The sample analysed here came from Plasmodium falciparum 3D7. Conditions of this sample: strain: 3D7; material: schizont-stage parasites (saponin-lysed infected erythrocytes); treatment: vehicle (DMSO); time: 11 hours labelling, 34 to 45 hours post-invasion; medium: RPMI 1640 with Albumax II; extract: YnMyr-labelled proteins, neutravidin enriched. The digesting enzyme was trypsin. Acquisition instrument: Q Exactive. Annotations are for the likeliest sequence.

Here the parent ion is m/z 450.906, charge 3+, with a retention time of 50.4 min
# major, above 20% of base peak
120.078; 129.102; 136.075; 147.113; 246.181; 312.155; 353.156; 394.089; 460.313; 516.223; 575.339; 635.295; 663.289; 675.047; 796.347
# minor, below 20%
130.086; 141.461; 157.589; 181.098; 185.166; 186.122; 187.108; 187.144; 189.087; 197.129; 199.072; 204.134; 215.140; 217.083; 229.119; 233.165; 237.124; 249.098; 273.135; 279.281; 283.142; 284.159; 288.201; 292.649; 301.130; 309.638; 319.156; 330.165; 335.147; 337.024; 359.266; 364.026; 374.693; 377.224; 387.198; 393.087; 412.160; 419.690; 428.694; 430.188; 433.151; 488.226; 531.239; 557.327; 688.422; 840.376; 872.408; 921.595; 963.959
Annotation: 129.10 (y_1-H2O); 130.09 (y_1-NH3); 136.08 (imm. Y); 147.11 (y_1); 199.07 (b_2-NH3); 246.18 (y_2); 312.16 (int IDT-H2O); 330.17 (int IDT); 335.15 (b_3-H2O); 353.16 (b_3); 359.27 (y_3); 460.31 (y_4); 488.23 (a_4); 516.22 (b_4); 557.33 (y_5-H2O); 575.34 (y_5); 635.30 (a_5); 663.29 (b_5); 688.42 (y_6)
Assignment: SQHYFIDTLVK
Chance of being right: 99%
Molecular formula: C63H95N15O18
Explained intensity: 56%
Backbone bonds with an ion: 8 of 10
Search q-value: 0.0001
Protein match: Uncharacterized protein (PF3D7_1215400, Q8I5Q2)
Organism: Plasmodium falciparum
Residues whose order the peaks leave open: S1-H3